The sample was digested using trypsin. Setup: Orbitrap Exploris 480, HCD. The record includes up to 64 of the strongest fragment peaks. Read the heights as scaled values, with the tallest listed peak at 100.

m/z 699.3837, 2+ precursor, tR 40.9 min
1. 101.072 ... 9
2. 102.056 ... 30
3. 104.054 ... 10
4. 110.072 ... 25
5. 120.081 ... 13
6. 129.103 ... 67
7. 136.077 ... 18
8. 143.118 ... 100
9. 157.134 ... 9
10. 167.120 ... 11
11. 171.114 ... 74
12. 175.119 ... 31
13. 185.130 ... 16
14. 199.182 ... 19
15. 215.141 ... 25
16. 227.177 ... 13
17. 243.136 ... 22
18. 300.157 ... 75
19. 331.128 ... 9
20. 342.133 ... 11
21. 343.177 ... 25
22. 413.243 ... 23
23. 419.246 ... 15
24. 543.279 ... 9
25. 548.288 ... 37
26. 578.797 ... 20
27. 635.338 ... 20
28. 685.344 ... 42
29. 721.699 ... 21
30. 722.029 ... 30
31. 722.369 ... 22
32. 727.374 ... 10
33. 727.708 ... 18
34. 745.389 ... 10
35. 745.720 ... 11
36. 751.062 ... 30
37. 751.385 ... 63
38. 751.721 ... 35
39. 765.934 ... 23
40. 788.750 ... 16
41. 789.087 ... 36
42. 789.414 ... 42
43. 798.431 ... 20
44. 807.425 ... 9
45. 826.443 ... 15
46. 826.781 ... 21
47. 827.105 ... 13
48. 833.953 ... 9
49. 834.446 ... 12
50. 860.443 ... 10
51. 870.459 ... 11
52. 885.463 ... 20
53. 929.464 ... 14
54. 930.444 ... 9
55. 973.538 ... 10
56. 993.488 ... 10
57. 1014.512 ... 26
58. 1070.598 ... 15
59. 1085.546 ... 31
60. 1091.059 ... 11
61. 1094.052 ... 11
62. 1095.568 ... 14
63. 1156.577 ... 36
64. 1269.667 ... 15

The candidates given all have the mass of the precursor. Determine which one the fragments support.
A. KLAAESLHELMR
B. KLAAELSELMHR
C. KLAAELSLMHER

Answer: A
How many b and y ions match? 13 for A, 10 for B and 10 for C.

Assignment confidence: firm
Marked peaks: imm E (102.06); imm M (104.05); imm H (110.07); y1 (175.12); y3 (419.25); y9++ (543.28); y4 (548.29); y10++ (578.80); y11++ (635.34); y5 (685.34); y6 (798.43); y7 (885.46); y8 (1014.51); y9 (1085.55); y10 (1156.58); y11 (1269.67)